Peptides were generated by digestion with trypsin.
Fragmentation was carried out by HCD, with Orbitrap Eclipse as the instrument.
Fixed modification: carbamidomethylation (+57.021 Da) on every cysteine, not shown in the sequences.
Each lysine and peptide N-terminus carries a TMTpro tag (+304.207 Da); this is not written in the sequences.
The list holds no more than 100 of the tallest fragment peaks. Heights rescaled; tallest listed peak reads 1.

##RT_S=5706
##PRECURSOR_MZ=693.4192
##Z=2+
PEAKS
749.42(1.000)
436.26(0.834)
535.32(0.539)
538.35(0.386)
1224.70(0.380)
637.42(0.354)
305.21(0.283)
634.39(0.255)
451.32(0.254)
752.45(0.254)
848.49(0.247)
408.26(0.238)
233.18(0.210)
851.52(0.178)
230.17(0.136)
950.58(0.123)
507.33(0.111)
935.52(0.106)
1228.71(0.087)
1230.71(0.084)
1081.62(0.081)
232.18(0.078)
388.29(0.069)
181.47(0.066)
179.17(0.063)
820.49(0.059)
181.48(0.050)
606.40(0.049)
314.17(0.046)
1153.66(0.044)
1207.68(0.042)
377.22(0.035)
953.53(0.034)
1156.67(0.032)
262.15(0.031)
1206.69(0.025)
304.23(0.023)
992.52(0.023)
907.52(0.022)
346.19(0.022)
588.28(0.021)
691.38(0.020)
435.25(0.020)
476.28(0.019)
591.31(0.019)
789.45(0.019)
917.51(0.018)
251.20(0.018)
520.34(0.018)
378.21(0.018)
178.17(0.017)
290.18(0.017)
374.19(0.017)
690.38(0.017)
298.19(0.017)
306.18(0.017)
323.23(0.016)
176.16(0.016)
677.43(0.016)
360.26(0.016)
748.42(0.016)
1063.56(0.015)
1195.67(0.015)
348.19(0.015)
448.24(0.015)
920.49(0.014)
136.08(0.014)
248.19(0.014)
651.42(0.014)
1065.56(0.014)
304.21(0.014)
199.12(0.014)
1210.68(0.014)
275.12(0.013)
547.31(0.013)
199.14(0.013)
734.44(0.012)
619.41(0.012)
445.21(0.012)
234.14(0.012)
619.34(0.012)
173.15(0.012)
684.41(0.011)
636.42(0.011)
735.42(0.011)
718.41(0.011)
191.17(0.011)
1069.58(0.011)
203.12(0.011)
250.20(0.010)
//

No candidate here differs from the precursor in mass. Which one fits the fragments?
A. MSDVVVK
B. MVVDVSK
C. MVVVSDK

MVVDVSK, choice B. Count the b and y ions that match: 4 for A, 12 for B and 9 for C.

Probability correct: 99%
Explained peaks: 749.42 is b4 | 436.26 is b1 | 535.32 is b2 | 538.35 is y2 | 637.42 is y3 | 305.21 is tag ion | 634.39 is b3 | 451.32 is y1 | 752.45 is y4 | 848.49 is b5 | 408.26 is a1 | 851.52 is y5 | 950.58 is y6 | 507.33 is a2 | 935.52 is b6 | 820.49 is a5 | 606.40 is a3 | 314.17 is int. VVD | 907.52 is a6 | 917.51 is b6-H2O | 520.34 is y2-H2O | 199.14 is int. VV | 734.44 is y4-H2O | 619.41 is y3-H2O | 684.41 is precursor-H2O²⁺ | 735.42 is y4-NH3